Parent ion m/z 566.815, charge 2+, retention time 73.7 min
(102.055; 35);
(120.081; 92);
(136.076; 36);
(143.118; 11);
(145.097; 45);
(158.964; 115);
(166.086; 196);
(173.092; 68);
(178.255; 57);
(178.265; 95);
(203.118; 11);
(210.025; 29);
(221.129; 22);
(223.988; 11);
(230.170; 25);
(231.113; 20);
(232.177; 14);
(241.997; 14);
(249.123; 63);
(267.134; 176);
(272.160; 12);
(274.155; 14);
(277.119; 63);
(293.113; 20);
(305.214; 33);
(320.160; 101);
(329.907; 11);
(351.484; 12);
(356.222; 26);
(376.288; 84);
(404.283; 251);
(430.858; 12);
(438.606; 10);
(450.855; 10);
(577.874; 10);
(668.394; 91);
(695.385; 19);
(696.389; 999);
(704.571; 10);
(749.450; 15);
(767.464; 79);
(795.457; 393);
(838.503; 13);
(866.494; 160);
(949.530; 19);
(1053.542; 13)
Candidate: [+304.2071]-VYEVATF
Probability: 98%
Formula: C48[13C]7H82N8[15N]2O15
Cleavages seen: 5 of 6
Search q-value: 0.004
Observed mass: 1131.615 Da
Cleavage: one end was not made by the enzyme
Labelled peaks:
Imm-E: 102.055
Imm-F: 120.081
Imm-Y: 136.076
internal-AT-CO: 145.097
y1: 166.086
internal-AT: 173.092
y2-H2O: 249.123
y2: 267.134
internal-VAT: 272.160
internal-YE: 293.113
cleaved tag: 305.214
y3-H2O: 320.160
a1: 376.288
b1: 404.283
a3: 668.394
b3: 696.389
a4: 767.464
b4: 795.457
a5: 838.503
b5: 866.494
b6-H2O: 949.530

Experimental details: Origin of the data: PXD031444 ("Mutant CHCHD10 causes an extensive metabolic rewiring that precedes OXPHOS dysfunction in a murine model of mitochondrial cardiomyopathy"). Source organism: Mus musculus. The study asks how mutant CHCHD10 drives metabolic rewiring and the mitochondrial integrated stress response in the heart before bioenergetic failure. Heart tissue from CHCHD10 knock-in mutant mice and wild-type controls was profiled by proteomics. Recorded for this sample: material: heart. Proteolysis: trypsin. Measured on Orbitrap Fusion Lumos (HCD).